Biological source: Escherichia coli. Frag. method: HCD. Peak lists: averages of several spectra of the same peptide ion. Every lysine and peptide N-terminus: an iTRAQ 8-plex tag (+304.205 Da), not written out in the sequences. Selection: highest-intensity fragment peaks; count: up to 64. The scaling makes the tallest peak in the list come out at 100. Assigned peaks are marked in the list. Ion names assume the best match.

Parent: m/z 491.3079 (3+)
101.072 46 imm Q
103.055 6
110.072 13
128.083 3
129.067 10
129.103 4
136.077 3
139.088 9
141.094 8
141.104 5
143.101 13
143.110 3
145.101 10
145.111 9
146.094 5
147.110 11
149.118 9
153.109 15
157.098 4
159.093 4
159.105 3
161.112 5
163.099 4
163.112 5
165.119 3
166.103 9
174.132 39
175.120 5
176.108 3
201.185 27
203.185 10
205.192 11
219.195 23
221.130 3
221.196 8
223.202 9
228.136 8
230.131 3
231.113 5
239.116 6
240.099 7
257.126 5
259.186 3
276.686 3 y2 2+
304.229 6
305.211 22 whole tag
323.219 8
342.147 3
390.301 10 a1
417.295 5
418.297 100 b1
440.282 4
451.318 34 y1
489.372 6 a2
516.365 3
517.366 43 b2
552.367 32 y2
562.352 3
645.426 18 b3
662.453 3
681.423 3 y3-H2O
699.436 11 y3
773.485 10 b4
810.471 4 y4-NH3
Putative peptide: LVQQFTK - confident
Modified residues: only the fixed ones
Chemical formula: C54[13C]14H114N16[15N]2O17
Intensity explained: 47%